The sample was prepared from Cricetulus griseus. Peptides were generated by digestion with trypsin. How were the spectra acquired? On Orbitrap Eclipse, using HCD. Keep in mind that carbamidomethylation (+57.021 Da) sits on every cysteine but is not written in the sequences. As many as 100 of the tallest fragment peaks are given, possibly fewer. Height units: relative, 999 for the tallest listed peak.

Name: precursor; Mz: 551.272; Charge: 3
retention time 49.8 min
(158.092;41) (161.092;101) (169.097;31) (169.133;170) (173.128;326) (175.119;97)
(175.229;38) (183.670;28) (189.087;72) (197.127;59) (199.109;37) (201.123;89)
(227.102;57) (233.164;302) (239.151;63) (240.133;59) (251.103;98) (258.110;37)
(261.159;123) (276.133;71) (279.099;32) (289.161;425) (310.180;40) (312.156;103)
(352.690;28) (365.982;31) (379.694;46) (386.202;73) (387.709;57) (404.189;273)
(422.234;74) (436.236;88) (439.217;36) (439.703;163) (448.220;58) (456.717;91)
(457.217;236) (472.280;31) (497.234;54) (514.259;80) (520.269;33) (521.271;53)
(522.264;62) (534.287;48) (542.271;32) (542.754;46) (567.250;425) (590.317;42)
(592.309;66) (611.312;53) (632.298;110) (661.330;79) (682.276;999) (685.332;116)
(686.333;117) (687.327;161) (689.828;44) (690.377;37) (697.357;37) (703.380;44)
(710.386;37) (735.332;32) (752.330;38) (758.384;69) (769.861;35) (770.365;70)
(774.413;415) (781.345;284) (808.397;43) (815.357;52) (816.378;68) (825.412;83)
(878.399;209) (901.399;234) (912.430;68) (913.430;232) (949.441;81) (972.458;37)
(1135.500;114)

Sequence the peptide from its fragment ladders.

Neutral mass 1650.794 Da (precursor m/z 551.272, 3+).

Take water plus a proton (19.018) as the start and read the y series from the C-terminus:
y1 175.119: +156.101 = R
y 289.161: +114.042 = a gap consistent with N, or G + G
y 404.189: +115.028 = D
y 567.250: +163.061 = Y
y 682.276: +115.026 = D
y 781.345: +99.069 = V
y 878.399: +97.054 = P
y 949.441: +71.042 = A
y 1135.500: +186.059 = possibly A + D, or E + G
Subtract the last y ion from the whole peptide (MH+): 516.30 = an open gap

b series, read from the N-terminus, starting from a proton (1.007):
b2 261.159: +260.152 = possibly F + L/I
b 703.380: +442.221 = an open gap
b 774.413: +71.033 = A

b 261.159 plus y 1135.500 differs from the neutral mass plus two protons by 256.15 = possibly K + Q

Sequence with mass gaps: {260.152}{256.15}{186.059}APVDYD{114.042}R.

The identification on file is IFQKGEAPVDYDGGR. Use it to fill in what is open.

- IF: calculated 260.152, observed 260.152
- QK: calculated 256.154, observed 256.15
- GE: calculated 186.064, observed 186.059
- GG: calculated 114.043, observed 114.042
Its calculated mass is 1650.800 Da, and the precursor gives 1650.794.

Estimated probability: 0.99
Identified fragments: 682.28 is y6, 289.16 is y3, 567.25 is y5, 774.41 is b7, 233.16 is a2, 781.35 is y7, 404.19 is y4, 878.40 is y8, 169.13 is PV-CO internal, 439.70 is y8²⁺, 687.33 is y13-H2O²⁺, 261.16 is b2, 1135.50 is y11, 632.30 is y12²⁺, 312.16 is PVD internal, 251.10 is DY-CO internal, 175.12 is y1, 436.24 is b8²⁺, 949.44 is y9, 386.20 is KGEA internal, 276.13 is FQ internal, 197.13 is PV internal, 387.71 is b7²⁺, 703.38 is b6, 158.09 is y1-NH3, 258.11 is GEA internal, 769.86 is y14²⁺, 279.10 is DY internal, 169.10 is AP internal